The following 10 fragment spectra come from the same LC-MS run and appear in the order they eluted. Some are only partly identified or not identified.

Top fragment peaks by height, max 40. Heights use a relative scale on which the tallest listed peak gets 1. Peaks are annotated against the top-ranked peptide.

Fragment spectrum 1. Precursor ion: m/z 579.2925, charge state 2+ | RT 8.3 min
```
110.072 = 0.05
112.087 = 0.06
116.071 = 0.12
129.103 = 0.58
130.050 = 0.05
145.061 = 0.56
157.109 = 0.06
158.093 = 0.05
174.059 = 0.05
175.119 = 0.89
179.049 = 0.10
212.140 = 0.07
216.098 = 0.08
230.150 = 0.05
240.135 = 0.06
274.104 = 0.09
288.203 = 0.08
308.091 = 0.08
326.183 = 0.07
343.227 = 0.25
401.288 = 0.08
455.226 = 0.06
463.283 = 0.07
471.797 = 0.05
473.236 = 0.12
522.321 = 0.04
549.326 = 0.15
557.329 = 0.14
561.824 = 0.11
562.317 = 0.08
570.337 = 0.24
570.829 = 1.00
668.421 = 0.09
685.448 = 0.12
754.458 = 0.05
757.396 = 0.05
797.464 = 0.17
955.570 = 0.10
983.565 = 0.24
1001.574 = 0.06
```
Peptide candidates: unknown

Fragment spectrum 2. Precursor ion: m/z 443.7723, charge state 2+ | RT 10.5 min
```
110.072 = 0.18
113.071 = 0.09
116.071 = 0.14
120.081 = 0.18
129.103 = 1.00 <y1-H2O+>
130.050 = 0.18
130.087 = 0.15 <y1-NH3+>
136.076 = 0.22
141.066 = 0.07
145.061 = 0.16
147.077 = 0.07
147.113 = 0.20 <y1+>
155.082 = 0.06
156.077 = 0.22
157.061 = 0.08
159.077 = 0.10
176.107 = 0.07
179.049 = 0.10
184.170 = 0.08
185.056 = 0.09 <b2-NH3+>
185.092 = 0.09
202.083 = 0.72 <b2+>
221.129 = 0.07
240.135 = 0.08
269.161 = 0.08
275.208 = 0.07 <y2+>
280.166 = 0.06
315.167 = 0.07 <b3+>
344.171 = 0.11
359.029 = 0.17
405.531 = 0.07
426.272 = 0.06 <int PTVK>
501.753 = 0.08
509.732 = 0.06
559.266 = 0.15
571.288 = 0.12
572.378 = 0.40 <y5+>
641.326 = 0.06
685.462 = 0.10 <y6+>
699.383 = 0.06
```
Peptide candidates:
#1 SNLPTVKK (0.75)

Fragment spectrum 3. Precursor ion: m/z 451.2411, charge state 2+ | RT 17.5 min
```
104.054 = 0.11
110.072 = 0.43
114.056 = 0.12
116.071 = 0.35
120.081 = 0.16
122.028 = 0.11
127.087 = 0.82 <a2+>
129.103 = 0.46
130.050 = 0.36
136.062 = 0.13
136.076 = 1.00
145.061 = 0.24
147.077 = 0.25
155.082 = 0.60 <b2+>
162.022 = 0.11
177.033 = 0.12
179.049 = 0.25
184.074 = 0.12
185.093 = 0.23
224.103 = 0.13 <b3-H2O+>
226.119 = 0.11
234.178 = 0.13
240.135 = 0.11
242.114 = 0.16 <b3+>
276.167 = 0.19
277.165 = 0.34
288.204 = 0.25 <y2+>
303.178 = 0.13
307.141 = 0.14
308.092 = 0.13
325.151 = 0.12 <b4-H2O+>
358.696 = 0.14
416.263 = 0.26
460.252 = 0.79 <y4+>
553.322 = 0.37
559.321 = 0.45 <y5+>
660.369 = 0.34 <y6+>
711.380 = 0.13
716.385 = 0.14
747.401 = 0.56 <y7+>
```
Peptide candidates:
#1 GPSTVGDRL (0.98)
Modified residues: none | Monoisotopic mass: 900.4665 Da | Error: +1.3 ppm | Taxon: Mus musculus

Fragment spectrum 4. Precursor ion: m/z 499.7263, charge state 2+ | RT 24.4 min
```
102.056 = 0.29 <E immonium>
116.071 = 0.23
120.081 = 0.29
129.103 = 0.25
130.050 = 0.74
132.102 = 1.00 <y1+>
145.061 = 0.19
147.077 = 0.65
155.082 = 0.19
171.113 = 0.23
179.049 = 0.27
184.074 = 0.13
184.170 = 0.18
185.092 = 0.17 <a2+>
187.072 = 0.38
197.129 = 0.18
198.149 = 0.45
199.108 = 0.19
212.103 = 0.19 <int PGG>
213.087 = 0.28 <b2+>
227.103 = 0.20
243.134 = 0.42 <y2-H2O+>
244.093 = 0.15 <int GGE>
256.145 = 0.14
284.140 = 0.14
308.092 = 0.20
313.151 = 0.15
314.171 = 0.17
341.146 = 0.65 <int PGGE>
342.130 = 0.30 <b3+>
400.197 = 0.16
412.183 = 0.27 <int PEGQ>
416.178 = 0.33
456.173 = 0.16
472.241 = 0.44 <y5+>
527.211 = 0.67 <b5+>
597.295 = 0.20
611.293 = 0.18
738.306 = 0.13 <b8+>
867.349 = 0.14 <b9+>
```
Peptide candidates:
#1 DPEGQPGGEL (0.90)
Modified residues: none | Monoisotopic mass: 997.4353 Da | Error: +2.8 ppm

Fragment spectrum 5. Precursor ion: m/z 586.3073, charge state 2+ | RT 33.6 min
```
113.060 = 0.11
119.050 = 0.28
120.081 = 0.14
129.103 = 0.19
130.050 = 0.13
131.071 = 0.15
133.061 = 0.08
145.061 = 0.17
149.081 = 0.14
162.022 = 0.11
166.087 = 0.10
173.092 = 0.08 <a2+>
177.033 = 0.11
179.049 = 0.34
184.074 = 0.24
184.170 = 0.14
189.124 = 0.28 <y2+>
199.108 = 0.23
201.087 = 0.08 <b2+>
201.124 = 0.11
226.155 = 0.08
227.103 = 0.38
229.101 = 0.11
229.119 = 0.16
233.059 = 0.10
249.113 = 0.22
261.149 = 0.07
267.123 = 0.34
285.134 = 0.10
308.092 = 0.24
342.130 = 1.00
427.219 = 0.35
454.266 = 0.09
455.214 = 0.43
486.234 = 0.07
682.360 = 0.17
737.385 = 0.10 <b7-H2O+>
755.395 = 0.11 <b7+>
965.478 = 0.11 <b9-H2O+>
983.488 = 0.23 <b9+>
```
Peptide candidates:
#1 EATPKEVPMVA (0.60)

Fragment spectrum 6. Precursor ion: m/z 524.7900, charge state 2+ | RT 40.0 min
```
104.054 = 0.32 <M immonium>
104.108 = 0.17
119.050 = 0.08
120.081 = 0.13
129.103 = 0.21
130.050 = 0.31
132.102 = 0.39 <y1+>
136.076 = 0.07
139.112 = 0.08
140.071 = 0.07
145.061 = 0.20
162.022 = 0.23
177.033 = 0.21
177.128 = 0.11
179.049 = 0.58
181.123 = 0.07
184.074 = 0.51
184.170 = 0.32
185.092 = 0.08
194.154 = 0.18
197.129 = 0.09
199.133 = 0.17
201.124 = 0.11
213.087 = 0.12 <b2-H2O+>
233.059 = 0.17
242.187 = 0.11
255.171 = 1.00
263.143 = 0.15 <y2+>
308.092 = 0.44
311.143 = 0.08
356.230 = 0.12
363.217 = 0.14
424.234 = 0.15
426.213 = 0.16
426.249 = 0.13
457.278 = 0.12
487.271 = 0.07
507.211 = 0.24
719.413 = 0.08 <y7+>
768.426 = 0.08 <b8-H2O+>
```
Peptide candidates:
#1 ETVTKGGIML (0.80)

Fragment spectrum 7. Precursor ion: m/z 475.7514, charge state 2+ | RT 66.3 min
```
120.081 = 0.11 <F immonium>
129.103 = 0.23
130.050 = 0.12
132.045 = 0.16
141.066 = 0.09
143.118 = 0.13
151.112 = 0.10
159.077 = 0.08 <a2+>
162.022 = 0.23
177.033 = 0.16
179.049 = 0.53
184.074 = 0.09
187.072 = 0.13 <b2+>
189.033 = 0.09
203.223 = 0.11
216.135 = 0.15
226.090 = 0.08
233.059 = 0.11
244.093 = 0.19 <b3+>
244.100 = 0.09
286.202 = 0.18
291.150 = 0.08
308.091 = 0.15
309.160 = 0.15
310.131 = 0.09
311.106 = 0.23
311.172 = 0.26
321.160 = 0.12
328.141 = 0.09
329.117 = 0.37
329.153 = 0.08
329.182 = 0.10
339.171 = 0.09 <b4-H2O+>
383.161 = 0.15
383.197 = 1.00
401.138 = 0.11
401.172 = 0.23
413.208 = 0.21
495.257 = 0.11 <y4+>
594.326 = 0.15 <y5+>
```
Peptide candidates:
#1 ADGIVSKNF (0.70)
#2 EGGIVSKNF (0.10)
Another sequence also explains some of the peaks.

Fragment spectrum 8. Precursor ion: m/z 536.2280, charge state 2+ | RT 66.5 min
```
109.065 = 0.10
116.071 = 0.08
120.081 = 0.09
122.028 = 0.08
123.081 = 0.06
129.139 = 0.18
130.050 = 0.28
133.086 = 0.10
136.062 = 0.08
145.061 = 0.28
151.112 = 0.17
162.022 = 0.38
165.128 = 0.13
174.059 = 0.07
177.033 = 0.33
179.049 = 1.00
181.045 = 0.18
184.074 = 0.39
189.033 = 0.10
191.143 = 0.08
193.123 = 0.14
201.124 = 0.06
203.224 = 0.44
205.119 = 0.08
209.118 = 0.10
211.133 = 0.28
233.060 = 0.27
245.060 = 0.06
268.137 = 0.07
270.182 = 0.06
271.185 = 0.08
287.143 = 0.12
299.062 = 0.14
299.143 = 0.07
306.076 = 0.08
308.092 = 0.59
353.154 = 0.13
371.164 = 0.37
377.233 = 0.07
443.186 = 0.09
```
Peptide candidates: unidentified

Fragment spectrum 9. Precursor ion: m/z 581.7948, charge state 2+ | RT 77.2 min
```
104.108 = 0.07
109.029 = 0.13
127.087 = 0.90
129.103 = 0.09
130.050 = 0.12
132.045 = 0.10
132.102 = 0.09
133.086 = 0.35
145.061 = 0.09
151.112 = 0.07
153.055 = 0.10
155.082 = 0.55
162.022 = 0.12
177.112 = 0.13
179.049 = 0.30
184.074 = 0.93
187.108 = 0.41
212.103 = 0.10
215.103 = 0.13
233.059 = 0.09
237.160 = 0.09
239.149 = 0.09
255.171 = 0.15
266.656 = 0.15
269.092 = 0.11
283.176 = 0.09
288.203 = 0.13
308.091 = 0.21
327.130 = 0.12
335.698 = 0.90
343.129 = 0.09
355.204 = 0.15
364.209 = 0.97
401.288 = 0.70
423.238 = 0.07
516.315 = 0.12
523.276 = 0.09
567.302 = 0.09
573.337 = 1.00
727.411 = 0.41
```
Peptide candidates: not identified

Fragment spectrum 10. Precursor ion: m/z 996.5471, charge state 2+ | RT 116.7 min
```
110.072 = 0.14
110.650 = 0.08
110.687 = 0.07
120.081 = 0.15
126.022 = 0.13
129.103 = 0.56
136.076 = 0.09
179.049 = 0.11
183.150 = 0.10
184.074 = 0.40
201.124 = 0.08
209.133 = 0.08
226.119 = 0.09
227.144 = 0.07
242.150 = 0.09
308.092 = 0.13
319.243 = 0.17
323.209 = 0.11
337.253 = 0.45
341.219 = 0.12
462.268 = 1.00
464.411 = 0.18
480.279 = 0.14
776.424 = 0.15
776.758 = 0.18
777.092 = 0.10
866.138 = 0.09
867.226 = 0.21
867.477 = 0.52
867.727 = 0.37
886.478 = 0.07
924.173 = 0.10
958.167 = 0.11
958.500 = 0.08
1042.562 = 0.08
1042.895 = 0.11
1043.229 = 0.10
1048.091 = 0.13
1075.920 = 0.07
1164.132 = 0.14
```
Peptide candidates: no confident match

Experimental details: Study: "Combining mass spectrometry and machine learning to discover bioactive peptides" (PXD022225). Species of origin: Mus musculus. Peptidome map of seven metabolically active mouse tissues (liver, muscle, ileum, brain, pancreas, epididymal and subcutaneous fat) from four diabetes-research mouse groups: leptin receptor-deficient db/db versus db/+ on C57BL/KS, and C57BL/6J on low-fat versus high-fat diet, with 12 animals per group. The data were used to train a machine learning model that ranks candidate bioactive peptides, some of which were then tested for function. The sample: material: liver; strain: C57BL/KS; genotype: Lepr db/+; health: lean control; time: age 15 weeks. Note that the peptides were measured with no protease digestion. Fragmentation by HCD.